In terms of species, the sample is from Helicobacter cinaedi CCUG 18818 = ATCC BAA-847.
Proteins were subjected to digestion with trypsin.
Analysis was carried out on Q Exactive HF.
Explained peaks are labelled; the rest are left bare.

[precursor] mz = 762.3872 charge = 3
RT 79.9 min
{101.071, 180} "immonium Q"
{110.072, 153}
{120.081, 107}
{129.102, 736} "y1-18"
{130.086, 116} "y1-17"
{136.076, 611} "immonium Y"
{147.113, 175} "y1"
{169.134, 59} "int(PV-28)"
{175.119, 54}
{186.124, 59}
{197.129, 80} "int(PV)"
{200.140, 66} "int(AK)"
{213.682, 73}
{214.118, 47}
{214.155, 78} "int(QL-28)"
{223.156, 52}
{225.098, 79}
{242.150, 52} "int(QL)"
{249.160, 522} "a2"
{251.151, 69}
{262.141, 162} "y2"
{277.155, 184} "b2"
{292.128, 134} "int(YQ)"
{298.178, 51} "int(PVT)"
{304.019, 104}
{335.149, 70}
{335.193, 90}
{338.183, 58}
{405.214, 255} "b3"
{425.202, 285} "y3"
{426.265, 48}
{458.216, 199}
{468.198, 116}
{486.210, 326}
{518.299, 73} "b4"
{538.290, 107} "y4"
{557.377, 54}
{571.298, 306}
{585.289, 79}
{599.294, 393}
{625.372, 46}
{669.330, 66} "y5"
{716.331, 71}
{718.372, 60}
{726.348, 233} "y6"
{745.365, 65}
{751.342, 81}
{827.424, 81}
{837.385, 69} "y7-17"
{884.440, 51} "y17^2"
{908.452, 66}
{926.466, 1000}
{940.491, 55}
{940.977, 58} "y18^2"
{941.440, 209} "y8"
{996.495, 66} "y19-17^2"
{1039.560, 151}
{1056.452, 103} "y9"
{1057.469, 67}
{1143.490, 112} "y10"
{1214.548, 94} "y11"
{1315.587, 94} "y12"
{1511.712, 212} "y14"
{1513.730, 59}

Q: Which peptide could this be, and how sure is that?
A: LYQLGAKPVTASDSQGMIYDK 99%
Another precursor seems to contribute: GGFSHIPIMSYSTK, charge 2, m/z 762.88; its peaks: y3 (335.193); b5 (486.210); y5 (585.289); b6 (599.294); y6 (716.331); y8 (926.466)